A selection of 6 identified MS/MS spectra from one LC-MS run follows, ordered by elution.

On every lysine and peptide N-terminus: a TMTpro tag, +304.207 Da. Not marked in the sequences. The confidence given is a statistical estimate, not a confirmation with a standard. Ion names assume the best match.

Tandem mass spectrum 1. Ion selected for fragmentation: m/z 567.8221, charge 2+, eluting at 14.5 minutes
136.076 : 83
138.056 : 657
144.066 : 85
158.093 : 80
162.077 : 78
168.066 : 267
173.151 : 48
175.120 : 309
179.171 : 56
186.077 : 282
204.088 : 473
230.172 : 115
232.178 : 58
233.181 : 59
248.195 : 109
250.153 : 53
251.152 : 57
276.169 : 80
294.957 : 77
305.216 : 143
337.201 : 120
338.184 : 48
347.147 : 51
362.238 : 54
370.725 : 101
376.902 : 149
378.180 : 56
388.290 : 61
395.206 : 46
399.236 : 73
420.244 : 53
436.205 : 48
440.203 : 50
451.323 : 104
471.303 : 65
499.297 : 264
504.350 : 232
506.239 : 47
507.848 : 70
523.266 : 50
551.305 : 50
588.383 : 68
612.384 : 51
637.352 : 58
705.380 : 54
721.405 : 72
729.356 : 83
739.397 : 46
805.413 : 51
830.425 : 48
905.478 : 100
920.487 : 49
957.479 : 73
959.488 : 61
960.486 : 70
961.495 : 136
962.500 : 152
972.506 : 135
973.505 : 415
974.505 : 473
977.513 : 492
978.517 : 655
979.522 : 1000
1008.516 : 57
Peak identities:
136.076	Imm-Y
158.093	y1-NH3
175.120	y1
305.216	intact tag
338.184	y2
362.238	b1
370.725	b4++
378.180	y3-NH3
395.206	y3
399.236	b5++
471.303	a2
499.297	b2
506.239	y4-NH3
523.266	y4
612.384	b3
Putative peptide: GHLQGYR, probability 90%
Protein match: Neuronal cell adhesion molecule (Nrcam, Q810U4); Species: Mus musculus; Neutral mass: 1133.630 Da

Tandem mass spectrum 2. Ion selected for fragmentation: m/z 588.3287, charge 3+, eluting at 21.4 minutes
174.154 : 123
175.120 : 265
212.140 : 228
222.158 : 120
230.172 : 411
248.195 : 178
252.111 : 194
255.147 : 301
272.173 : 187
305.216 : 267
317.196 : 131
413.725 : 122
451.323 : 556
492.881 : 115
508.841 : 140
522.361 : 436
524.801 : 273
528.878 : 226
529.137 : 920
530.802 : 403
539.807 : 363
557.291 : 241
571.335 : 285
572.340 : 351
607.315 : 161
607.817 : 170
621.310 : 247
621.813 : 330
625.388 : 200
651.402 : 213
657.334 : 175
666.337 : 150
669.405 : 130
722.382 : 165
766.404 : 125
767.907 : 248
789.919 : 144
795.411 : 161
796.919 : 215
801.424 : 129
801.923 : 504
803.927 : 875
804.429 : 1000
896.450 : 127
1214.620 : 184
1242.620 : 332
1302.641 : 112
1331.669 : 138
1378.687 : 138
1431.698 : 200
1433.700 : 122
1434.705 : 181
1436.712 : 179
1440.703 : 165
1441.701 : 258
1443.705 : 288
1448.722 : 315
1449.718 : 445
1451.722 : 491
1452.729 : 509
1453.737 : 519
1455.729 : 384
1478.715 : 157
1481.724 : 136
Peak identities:
305.216	intact tag
413.725	b4++
451.323	y1
522.361	y2
621.310	b8++
621.813	b8++ iso1
651.402	y3
722.382	b3-NH3
896.450	b5-NH3
Putative peptide: YRDSSAQEAK, probability 90%
Protein match: Capping protein inhibiting regulator of actin like (Cracdl, E9Q3M9); Species: Mus musculus; Neutral mass: 1761.964 Da

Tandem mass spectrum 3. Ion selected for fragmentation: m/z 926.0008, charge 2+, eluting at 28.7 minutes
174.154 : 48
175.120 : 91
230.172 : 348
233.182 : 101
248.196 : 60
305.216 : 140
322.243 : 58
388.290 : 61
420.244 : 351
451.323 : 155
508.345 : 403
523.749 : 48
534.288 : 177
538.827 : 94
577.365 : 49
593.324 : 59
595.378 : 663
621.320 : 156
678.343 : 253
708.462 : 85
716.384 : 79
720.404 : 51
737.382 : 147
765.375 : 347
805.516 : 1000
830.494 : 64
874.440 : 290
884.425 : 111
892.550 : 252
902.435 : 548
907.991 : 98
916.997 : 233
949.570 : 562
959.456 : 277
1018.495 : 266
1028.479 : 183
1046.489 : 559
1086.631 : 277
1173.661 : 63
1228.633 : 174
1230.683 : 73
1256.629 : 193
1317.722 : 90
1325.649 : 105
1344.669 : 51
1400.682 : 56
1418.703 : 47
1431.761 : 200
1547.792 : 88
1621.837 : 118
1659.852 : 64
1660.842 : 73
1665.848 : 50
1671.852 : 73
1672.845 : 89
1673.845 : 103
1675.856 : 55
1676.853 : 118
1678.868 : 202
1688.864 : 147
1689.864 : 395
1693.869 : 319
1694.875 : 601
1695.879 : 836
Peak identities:
305.216	intact tag
420.244	b1
451.323	y1
508.345	y2
523.749	b8++
534.288	b2
577.365	y3-H2O
593.324	a3
595.378	y3
621.320	b3
678.343	b4
708.462	y4
716.384	y12++
737.382	a5
765.375	b5
805.516	y5
874.440	a6
884.425	b6-H2O
892.550	y6
902.435	b6
916.997	prec-H2O++
949.570	y7
959.456	b7
1018.495	a8
1028.479	b8-H2O
1046.489	b8
1086.631	y8
1173.661	y9
1228.633	a10
1230.683	y10
1256.629	b10
1317.722	y11
1325.649	b11-H2O
1400.682	b12
1431.761	y12
Putative peptide: DNSGSHGSPISGK, probability 99%
Protein match: Phytanoyl-CoA hydroxylase-interacting protein-like (Phyhipl, Q8BGT8); Species: Mus musculus; Neutral mass: 1849.987 Da

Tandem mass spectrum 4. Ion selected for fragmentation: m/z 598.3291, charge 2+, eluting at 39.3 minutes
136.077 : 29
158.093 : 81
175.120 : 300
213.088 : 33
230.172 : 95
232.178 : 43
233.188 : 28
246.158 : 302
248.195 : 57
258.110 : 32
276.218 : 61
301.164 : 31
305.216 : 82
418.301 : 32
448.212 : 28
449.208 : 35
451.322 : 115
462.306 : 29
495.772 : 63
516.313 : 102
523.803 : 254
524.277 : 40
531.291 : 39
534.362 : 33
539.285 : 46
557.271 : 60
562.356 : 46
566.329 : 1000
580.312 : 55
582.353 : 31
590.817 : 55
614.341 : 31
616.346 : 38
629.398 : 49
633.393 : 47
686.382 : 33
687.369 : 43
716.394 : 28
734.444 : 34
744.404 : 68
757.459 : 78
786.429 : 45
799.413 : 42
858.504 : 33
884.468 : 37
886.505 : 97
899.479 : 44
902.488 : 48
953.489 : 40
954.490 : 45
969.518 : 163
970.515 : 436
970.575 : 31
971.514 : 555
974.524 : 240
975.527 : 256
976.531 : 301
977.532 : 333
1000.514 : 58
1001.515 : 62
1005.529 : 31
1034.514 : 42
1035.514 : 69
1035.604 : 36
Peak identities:
158.093	y1-NH3
175.120	y1
246.158	y2
305.216	intact tag
516.313	b2-CH4SO
566.329	prec-CH4SO++
580.312	b2
616.346	y5
629.398	b3-CH4SO
744.404	y6
757.459	b4-CH4SO
886.505	b5-CH4SO
Putative peptide: M(+15.99)QLQEAR, probability 90%
Protein match: Protein unc-13 homolog A (Unc13a, Q4KUS2); Species: Mus musculus; Neutral mass: 1194.644 Da

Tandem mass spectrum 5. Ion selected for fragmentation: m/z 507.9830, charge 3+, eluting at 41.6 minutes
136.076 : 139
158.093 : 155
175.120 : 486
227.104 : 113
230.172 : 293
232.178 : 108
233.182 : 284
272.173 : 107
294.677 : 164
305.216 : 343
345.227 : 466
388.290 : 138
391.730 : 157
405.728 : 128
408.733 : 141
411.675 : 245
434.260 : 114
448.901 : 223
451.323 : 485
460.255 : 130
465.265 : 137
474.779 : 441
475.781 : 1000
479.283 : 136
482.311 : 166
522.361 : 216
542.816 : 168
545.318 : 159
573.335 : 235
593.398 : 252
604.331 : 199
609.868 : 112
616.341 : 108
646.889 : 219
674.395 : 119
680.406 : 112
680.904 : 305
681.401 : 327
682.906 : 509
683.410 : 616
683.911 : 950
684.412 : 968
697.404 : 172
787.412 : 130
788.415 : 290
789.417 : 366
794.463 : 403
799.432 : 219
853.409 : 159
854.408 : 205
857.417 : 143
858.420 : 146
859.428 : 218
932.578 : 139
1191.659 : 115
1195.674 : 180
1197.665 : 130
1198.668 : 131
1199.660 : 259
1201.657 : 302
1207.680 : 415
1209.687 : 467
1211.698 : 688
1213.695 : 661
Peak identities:
305.216	intact tag
408.733	b4++
434.260	b1
451.323	y1
522.361	y2
573.335	b2-NH3
593.398	y3
799.432	b4-NH3
932.578	y6
Putative peptide: ERPELAAK, probability 90%
Protein match: Transport and Golgi organization protein 6 homolog (Tango6, Q8C3S2); Species: Mus musculus; Neutral mass: 1520.927 Da

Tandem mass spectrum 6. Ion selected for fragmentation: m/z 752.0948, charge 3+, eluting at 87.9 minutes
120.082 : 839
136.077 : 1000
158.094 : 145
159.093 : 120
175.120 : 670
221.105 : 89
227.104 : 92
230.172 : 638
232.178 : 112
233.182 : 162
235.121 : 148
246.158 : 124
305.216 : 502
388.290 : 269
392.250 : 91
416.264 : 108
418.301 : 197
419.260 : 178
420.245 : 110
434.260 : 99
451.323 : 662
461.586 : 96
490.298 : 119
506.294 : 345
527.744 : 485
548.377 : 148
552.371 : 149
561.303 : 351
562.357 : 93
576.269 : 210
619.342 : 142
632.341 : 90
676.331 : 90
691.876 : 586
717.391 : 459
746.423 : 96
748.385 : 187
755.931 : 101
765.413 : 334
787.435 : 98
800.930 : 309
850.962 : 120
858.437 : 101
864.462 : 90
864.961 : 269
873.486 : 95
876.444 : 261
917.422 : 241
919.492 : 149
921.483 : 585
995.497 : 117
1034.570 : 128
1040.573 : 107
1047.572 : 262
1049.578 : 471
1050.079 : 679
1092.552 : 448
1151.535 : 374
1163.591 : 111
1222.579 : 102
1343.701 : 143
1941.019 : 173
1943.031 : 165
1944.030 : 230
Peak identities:
158.094	y1-NH3
175.120	y1
305.216	intact tag
416.264	y3
418.301	b1
632.341	y5
746.423	prec-NH3+++
873.486	y7
1040.573	b13++
Putative peptide: LSEGEKEQISEQLR, probability 90%
Protein match: Microtubule-actin cross-linking factor 1, isoforms 1/2/3/4 (Macf1, Q9QXZ0); Species: Mus musculus; Neutral mass: 2253.263 Da

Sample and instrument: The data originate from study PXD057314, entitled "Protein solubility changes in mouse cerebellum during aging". The origin of the sample is Mus musculus. Recorded for this sample: run type: fraction series; material: cerebellum; fraction: 64. Digestion enzyme: trypsin. Fragment spectra were generated by HCD and measured on Orbitrap Exploris 480.